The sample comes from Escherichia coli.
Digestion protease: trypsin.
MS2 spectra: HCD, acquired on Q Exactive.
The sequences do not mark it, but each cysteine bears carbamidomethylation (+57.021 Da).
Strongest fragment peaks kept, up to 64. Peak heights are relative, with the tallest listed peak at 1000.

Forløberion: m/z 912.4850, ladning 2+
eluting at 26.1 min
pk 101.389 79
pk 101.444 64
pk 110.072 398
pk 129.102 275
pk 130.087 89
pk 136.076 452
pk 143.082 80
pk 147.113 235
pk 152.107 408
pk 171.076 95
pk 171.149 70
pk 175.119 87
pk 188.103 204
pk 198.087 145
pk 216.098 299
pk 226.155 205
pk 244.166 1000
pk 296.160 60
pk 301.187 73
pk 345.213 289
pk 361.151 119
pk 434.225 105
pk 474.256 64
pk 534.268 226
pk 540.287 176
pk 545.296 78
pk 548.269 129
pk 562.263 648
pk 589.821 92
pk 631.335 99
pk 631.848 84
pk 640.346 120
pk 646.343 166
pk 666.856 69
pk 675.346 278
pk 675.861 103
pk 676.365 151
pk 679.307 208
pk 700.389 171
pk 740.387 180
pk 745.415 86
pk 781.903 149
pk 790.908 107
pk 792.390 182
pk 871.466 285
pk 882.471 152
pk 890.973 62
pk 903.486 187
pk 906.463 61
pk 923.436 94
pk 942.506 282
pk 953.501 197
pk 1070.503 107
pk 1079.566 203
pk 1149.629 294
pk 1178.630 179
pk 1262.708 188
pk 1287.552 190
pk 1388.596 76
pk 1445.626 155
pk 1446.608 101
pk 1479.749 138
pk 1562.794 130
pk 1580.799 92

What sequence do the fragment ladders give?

Precursor neutral mass is 1822.955 Da (m/z 912.4850, charge state 2+).

In the y series, reading runs from the C-terminus and begins at water plus a proton (19.018):
y1 147.113: +128.095 = K
y2 244.166: +97.053 = P
y3 345.213: +101.047 = T
y4 474.256: +129.043 = E
y5 545.296: +71.040 = A
y6 646.343: +101.047 = T
y7 745.415: +99.072 = V
y8 882.471: +137.056 = H
y9 953.501: +71.030 = A
y? 1149.629: +196.128 = a gap, perhaps P + V
y? 1262.708: +113.079 = L/I
Beyond the last y ion, up to the whole peptide (MH+): 561.25 = an unread stretch

b-ion series, N-terminus onward, starting at 1.007 (a proton):
b? 296.160: +295.153 = an unread stretch
b? 562.263: +266.103 = a gap, perhaps E + H
b? 675.346: +113.083 = L/I
b? 871.466: +196.120 = a gap, perhaps P + V
b? 942.506: +71.040 = A
b? 1079.566: +137.060 = H
b? 1178.630: +99.064 = V
b? 1479.749: +301.119 = a gap, perhaps D + W
b? 1580.799: +101.050 = T
MH+ - H2O - last b ion: 225.15 = a gap, perhaps K + P

Together the steps give [gap 295.153][gap 266.103]L[gap 196.120]AHVTAETPK, with each open stretch written as its mass. L is written for L/I.

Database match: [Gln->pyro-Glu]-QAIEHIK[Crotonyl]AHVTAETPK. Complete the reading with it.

[Gln->pyro-Glu]-QAI accounts for the 295.153 gap (calc. 295.153).
EH accounts for the 266.103 gap (calc. 266.102).
K[Crotonyl] accounts for the 196.120 gap (calc. 196.121).
Calculated mass 1822.958 Da; observed 1822.955 Da.

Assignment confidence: 99%
Interpreted peaks: Imm-H 110.072; y1-H2O 129.102; y1-NH3 130.087; y1 147.113; y2-H2O 226.155; y2 244.166; b3 296.160; y3 345.213; y4 474.256; a5 534.268; b9^2+ 540.287; y5 545.296; b5 562.263; b10^2+ 589.821; b11-H2O^2+ 631.335; b11^2+ 640.346; y6 646.343; b12-H2O^2+ 666.856; b6 675.346; b12^2+ 675.861; b12^2+ isotope 676.365; y12^2+ 700.389; b13^2+ 740.387; y7 745.415; b14-H2O^2+ 781.903; b14^2+ 790.908; b7 871.466; y8 882.471; precursor-H2O^2+ 903.486; b8 942.506; y9 953.501; b9 1079.566; y10 1149.629; b10 1178.630; y11 1262.708; b13 1479.749; b14-H2O 1562.794; b14 1580.799
Further peaks fit a co-eluting peptide: NTYGTGCFMLMNTGEK [z=2] - b2 216.098; y4 434.225; y5 548.269; y6 679.307; y7 792.390; y8 923.436; y9 1070.503; y11 1287.552; y12 1388.596; y13 1445.626